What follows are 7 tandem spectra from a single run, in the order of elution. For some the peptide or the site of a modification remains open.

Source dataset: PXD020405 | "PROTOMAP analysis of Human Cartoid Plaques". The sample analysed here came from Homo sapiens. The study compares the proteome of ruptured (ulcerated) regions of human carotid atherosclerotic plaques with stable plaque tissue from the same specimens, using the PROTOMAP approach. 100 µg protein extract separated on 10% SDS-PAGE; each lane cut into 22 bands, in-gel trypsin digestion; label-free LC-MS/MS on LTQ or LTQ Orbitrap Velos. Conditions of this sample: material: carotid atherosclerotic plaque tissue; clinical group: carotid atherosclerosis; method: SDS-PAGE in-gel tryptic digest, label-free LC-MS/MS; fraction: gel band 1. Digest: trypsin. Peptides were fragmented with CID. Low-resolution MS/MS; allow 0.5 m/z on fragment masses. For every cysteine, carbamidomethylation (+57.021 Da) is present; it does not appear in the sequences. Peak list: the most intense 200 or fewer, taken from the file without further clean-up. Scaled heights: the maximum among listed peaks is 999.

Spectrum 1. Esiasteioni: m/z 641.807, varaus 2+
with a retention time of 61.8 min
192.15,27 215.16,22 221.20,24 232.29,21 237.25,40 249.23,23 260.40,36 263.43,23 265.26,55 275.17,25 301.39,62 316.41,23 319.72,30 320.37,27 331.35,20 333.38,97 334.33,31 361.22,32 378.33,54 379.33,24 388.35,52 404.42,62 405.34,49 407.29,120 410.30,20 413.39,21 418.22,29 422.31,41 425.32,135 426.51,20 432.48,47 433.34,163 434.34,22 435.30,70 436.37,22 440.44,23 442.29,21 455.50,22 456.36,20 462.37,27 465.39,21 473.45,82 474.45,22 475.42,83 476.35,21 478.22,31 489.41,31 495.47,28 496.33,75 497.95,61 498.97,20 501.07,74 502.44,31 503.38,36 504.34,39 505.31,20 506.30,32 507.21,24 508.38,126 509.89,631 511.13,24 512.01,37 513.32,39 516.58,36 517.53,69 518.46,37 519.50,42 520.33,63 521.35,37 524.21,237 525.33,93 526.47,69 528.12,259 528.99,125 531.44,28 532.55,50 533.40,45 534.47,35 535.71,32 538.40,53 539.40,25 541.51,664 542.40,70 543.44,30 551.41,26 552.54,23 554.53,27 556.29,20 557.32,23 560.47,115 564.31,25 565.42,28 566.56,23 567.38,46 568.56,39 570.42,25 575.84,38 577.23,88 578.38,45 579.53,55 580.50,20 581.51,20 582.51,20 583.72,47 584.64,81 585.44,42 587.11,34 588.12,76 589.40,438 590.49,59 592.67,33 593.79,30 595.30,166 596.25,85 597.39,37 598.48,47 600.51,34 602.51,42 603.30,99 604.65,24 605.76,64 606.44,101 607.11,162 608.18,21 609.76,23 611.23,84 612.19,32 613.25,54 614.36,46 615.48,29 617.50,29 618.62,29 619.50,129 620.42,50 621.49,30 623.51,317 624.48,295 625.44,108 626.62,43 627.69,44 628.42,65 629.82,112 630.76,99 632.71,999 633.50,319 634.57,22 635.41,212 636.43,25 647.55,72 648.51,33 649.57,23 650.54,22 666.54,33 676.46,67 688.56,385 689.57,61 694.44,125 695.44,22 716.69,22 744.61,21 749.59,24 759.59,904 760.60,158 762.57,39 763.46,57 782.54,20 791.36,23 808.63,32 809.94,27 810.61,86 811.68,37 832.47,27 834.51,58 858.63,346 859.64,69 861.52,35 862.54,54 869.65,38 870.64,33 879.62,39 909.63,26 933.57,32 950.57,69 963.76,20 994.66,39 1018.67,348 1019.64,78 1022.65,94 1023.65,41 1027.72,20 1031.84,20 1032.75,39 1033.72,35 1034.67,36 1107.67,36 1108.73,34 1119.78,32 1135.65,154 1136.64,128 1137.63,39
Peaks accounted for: 333.38 y3, 404.42 y4, 475.42 y5, 589.40 y6, 688.56 y7, 759.59 y8, 858.63 y9, 1018.67 y10, 509.89 y10^2, 560.47 y11^2, 265.26 b2, 425.32 b3, 524.21 b4, 595.30 b5, 694.44 b6, 879.62 b8, 950.57 b9, 1136.64 b11, 407.29 b3-18, 506.30 b4-18, 676.46 b6-18, 861.52 b8-18, 862.54 b8-17, 933.57 b9-17, 237.25 a2, 496.33 a4, 567.38 a5, 632.71 p-18^2, 426.51 b3 M+1, 476.35 y5 M+1, 525.33 b4 M+1, 590.49 y6 M+1, 596.25 b5 M+1, 689.57 y7 M+1, 695.44 b6 M+1, 760.60 y8 M+1, 859.64 y9 M+1, 1019.64 y10 M+1, 1137.63 b11 M+1
Suggested sequence: YTCVAVNAAGEK
Certainty: 99%
Mods: only the fixed ones
Source protein: Hemicentin-1 (HMCN1, Q96RW7)
Measured neutral mass: 1281.599 Da
Stretches of unproven order: G10-E11

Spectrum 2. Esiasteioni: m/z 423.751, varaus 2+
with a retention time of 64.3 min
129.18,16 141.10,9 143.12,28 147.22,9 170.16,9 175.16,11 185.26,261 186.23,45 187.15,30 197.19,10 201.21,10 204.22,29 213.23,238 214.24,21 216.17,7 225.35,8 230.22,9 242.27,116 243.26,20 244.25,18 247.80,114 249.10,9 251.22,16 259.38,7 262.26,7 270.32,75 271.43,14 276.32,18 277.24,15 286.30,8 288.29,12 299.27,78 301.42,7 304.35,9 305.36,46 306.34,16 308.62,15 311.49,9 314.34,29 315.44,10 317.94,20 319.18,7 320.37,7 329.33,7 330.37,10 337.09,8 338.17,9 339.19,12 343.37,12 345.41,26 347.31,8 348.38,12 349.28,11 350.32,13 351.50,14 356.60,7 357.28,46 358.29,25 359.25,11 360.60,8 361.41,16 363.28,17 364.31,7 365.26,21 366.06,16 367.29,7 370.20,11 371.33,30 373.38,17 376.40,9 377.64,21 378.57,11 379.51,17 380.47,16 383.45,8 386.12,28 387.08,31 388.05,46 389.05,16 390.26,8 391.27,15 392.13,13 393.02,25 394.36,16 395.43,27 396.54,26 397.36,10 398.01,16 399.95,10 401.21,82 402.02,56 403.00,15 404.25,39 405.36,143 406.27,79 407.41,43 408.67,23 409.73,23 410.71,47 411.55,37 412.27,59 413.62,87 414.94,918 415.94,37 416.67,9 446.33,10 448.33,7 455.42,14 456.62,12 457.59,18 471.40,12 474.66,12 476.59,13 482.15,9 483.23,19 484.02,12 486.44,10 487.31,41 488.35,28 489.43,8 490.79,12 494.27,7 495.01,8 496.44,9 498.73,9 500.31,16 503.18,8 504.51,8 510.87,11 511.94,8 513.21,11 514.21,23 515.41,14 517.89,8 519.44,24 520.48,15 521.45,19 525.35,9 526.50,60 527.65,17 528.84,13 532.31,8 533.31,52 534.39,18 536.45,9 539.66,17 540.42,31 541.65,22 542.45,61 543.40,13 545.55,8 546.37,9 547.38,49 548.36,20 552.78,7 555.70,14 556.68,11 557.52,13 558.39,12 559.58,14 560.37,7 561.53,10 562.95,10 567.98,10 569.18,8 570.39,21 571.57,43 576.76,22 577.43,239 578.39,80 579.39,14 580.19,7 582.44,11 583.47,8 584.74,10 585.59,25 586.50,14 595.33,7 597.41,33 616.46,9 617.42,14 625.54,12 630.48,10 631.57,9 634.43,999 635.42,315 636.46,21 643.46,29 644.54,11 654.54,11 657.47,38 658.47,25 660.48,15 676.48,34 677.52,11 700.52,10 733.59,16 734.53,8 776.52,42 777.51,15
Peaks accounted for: 405.36 y3, 533.31 y4, 634.43 y5, 213.23 b2, 314.34 b3, 185.26 a2, 414.94 p-18^2, 534.39 y4 M+1, 635.42 y5 M+1
Suggested sequence: VITKEEK
Certainty: 80%
Runners-up: another sequence or form - 20%
Measured neutral mass: 845.487 Da

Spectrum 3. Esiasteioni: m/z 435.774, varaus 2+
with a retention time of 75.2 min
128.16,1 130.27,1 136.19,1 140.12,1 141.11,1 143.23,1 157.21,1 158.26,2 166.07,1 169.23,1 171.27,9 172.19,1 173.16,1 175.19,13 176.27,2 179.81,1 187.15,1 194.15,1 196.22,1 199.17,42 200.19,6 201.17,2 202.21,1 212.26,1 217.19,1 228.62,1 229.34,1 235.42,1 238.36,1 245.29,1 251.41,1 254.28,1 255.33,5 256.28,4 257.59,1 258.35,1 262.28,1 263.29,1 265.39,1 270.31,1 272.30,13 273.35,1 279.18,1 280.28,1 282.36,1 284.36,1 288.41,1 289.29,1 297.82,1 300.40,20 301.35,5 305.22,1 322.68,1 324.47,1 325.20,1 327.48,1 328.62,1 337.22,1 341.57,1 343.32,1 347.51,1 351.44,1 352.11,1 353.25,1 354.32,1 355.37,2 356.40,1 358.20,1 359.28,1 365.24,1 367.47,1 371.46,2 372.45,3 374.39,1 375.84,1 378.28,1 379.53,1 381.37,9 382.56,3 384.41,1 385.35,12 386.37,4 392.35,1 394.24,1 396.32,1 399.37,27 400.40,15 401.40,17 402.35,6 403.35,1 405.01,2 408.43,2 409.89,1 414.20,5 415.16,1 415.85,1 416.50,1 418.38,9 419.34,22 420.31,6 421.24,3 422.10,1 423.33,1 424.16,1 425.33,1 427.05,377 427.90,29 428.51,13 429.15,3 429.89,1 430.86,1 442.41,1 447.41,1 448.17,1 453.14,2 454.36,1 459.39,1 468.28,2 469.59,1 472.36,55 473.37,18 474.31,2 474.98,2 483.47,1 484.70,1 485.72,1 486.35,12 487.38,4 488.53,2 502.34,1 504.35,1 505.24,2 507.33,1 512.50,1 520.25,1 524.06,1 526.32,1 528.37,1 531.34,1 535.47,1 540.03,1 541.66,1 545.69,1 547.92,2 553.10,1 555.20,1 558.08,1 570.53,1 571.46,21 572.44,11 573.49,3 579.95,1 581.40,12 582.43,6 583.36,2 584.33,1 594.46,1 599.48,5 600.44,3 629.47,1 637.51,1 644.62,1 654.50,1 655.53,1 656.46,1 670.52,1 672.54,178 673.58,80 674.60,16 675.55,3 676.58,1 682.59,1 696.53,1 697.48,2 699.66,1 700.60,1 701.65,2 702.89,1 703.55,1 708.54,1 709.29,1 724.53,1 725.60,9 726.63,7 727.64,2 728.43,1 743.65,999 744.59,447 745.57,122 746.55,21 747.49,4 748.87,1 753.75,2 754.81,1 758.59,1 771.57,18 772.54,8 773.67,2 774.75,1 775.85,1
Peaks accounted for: 472.36 y4, 571.46 y5, 399.37 b4, 427.05 p-18^2, 473.37 y4 M+1, 572.44 y5 M+1
Suggested sequence: (+42.01)-ASVVLALR
Certainty: 90%
Mods: acetylation on the N-terminus
Measured neutral mass: 869.533 Da
Stretches of unproven order: A1-V3, L5-R8

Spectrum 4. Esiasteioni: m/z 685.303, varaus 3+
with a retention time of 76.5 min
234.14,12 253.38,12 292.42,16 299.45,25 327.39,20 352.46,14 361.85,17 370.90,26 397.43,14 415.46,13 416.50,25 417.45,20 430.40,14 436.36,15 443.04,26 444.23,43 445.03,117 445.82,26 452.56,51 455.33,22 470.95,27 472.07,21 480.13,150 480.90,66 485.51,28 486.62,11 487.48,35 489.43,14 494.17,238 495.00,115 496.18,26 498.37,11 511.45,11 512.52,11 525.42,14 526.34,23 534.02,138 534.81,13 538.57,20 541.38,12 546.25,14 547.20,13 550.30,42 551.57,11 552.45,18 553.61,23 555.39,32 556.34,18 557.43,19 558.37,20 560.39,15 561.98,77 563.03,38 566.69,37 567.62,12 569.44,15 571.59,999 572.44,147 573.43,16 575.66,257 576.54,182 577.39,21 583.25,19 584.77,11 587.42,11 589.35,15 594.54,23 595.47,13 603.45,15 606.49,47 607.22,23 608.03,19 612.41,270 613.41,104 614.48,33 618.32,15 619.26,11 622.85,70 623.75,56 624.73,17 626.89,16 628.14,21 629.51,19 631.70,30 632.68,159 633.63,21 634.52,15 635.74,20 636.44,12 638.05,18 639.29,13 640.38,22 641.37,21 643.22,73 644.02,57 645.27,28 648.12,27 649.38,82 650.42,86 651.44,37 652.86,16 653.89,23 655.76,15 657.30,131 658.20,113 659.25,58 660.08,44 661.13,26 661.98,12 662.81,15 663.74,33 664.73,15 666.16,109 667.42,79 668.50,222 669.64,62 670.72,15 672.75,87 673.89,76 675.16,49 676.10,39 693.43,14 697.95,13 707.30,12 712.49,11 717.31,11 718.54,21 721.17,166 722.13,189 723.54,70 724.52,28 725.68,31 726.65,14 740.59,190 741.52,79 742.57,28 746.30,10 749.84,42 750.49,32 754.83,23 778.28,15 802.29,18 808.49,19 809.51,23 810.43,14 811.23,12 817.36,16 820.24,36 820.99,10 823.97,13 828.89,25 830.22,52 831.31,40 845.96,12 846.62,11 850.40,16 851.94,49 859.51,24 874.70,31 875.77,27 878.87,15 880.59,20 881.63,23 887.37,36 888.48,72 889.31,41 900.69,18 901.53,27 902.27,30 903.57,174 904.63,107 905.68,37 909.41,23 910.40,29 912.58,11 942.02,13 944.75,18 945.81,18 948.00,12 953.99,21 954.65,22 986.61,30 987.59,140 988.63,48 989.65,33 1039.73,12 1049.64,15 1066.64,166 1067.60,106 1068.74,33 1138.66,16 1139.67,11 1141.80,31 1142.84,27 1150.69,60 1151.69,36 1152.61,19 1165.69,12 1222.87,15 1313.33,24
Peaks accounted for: 987.59 b8, 494.17 b8^2, 1150.69 b9, 575.66 b9^2, 657.30 b10^2, 988.63 b8 M+1, 1151.69 b9 M+1
Suggested sequence: (+42.01)-M(+15.99)SSFSYEPYYSTSYKR
Certainty: 80%
Runners-up: another sequence or form - 20%
Measured neutral mass: 2052.887 Da

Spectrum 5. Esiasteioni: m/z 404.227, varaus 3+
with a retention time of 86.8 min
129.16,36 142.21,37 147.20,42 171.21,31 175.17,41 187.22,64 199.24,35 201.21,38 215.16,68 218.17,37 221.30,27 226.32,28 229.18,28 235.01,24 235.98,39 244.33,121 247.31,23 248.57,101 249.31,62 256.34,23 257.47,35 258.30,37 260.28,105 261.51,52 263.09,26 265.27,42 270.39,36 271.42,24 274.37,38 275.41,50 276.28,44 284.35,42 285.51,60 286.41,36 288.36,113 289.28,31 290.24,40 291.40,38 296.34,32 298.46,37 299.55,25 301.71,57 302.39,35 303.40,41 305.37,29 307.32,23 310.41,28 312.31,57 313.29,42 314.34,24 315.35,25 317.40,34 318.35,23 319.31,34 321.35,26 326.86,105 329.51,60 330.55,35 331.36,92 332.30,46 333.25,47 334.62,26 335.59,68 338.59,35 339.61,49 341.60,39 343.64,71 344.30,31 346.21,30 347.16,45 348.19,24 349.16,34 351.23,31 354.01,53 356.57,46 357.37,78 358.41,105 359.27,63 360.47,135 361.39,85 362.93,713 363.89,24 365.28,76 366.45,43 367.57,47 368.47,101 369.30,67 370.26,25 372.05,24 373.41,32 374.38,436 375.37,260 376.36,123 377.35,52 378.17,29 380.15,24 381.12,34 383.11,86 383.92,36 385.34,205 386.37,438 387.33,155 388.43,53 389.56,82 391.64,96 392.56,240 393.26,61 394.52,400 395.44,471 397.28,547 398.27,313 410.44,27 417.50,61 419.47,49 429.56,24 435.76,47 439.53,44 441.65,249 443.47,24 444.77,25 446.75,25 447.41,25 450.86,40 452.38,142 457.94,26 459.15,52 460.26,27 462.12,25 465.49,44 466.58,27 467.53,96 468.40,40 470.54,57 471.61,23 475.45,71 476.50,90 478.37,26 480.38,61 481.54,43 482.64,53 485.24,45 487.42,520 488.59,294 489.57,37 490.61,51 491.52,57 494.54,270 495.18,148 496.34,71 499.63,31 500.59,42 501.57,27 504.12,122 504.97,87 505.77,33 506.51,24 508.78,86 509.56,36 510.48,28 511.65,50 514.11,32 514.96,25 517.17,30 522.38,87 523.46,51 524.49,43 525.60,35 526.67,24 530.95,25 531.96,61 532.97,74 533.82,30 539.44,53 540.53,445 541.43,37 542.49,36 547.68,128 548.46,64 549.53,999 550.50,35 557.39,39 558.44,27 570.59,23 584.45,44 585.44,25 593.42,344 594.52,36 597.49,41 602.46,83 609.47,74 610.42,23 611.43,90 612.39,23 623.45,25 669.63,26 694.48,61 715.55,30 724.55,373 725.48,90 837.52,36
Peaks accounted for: 260.28 y2, 504.12 y4, 288.36 y5^2, 476.50 b8^2
Suggested sequence: KQTFMAMLLK
Certainty: 50%
Runners-up: another sequence or form - 50%
Measured neutral mass: 1209.659 Da

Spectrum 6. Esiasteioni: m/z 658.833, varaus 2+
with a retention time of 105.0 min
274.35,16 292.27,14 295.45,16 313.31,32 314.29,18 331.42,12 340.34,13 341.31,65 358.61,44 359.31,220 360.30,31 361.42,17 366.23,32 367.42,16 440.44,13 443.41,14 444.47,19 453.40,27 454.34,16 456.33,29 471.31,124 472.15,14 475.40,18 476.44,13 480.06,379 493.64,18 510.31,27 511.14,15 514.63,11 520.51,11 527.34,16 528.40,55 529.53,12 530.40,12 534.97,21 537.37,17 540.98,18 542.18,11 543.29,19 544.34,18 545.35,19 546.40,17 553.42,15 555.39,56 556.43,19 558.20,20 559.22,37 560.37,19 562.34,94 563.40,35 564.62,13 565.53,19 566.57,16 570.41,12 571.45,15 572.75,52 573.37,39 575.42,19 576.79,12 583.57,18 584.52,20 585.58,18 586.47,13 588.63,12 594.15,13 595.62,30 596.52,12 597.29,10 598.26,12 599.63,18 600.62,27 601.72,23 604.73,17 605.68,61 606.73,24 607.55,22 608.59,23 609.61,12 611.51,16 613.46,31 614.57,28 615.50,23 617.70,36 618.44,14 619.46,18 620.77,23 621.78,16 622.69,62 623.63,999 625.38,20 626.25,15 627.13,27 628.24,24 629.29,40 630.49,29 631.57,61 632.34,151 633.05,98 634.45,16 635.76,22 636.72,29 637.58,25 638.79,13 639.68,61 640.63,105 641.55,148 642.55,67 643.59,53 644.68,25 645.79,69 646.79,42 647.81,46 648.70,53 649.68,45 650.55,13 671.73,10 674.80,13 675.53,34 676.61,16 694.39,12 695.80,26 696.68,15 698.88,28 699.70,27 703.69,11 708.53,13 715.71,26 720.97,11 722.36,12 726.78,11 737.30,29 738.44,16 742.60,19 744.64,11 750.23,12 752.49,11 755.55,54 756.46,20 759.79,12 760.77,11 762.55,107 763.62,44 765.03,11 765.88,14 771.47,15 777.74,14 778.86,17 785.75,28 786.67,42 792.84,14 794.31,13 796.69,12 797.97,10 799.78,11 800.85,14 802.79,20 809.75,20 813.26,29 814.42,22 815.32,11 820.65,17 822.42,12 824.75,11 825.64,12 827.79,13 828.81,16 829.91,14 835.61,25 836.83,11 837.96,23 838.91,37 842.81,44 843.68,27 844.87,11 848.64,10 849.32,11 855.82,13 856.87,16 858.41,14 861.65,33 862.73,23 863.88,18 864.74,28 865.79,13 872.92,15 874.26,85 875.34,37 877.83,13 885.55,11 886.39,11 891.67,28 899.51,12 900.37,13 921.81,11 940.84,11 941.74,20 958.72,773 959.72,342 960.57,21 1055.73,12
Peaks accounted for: 562.34 y5, 675.53 y6, 762.55 y7, 861.65 y8, 958.72 y9, 480.06 y9^2, 359.31 b3, 456.33 b4, 555.39 b5, 755.55 b7, 341.31 b3-18, 360.30 b3 M+1, 556.43 b5 M+1, 563.40 y5 M+1, 676.61 y6 M+1, 756.46 b7 M+1, 763.62 y7 M+1, 862.73 y8 M+1, 959.72 y9 M+1
Suggested sequence: DGWPVSLSNSVR
Certainty: 99%
Mods: none
Source protein: Hemicentin-1 (HMCN1, Q96RW7)
Measured neutral mass: 1315.651 Da
Stretches of unproven order: D1-W3, S8-R12

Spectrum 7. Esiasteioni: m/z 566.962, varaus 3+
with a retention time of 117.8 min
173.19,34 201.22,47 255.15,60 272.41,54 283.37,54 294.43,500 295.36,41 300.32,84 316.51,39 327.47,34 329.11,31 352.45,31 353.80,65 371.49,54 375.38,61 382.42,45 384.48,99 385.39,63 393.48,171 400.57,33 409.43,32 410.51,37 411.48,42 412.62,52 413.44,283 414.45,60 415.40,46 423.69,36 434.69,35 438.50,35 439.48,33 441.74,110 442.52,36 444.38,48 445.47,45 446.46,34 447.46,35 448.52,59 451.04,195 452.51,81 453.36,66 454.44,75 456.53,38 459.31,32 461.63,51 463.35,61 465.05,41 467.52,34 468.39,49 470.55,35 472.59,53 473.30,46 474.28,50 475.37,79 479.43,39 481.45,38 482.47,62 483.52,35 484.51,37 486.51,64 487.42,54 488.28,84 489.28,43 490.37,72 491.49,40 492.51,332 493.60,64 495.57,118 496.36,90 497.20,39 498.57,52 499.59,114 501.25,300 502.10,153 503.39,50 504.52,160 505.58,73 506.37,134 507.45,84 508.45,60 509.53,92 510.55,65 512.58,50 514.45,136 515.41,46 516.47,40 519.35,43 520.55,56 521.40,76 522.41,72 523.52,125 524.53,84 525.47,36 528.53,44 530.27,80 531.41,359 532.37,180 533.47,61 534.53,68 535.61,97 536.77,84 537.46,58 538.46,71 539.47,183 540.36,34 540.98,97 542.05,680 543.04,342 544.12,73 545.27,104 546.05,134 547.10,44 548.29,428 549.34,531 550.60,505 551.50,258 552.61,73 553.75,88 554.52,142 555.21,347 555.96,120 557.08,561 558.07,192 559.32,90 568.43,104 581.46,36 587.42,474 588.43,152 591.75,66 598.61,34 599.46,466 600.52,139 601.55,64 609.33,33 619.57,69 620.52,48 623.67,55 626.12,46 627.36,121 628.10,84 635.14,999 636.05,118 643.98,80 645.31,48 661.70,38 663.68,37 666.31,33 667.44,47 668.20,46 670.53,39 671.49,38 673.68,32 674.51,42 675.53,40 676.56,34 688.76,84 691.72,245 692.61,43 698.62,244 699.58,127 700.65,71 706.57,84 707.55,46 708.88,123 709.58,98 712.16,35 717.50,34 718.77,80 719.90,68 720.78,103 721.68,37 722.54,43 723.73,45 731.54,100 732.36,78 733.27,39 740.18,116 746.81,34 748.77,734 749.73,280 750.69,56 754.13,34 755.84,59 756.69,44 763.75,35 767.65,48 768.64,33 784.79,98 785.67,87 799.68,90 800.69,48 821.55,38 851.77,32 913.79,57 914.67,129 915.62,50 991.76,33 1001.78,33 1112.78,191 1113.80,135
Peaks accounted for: 375.38 y3, 587.42 y5, 294.43 y5^2, 393.48 y7^2, 451.04 y8^2, 501.25 y9^2, 300.32 b3, 413.44 b4, 599.46 b5, 698.62 b6, 799.68 b7, 914.67 b8, 506.37 b9^2, 1112.78 b10, 557.08 b10^2, 706.57 b13^2, 414.45 b4 M+1, 588.43 y5 M+1, 600.52 b5 M+1, 699.58 b6 M+1, 800.69 b7 M+1, 915.62 b8 M+1, 1113.80 b10 M+1
Suggested sequence: LGELWVTDPTPDSLR
Certainty: 99%
Mods: none
Source protein: Tenascin-X (TNXB, P22105)
Measured neutral mass: 1697.864 Da
Stretches of unproven order: L1-E3, P11-D12, L14-R15